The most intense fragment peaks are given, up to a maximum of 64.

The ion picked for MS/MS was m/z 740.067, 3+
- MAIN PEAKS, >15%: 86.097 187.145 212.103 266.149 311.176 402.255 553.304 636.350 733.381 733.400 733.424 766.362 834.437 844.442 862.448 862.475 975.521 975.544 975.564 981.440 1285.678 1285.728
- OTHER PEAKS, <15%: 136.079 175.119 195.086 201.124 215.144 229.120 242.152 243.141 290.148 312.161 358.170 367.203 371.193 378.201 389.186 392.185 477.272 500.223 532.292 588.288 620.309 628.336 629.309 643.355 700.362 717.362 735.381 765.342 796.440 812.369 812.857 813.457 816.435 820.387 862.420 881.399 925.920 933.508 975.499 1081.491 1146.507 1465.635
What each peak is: y1 +R (175.119); y6 (636.350); y7 +P (733.400); y7^2 (367.203); y8 +E (862.448); y9 +I (975.521); y12 +PNV (1285.678); y12^2 (643.355); b3 +TLY (378.201); b4 +V (477.272); b7 +EEV (834.437); b8 +V (933.508); y5-17 (532.292); y8-18 (844.442); a2 (187.145); internal PSFG (389.186); internal YVE (392.185); L/I immonium (86.097)
Candidates:
#1 TLYVEEVVPNVIEPSFGLGR 0.90
Monoisotopic mass: 2217.1681 Da; Explained intensity: 36%; Bond coverage: 9 of 19; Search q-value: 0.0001; Protein: Glycine--tRNA ligase (GARS1, P41250); Residues: 564-583; Measured neutral mass: 2217.179 Da; Residues the ladder does not order: T1-Y3, E5-V7, P9-V11, S15-G19

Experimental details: The origin of the sample is Homo sapiens. Deep one-shot shotgun proteome profiling of an adult human dermal fibroblast cell line using a two-meter monolithic silica C18 capillary column without prefractionation. Triplicate measurements were merged to build a customised protein database for a project on iPS cells. Protease used: trypsin. Spectra were acquired on TripleTOF 5600.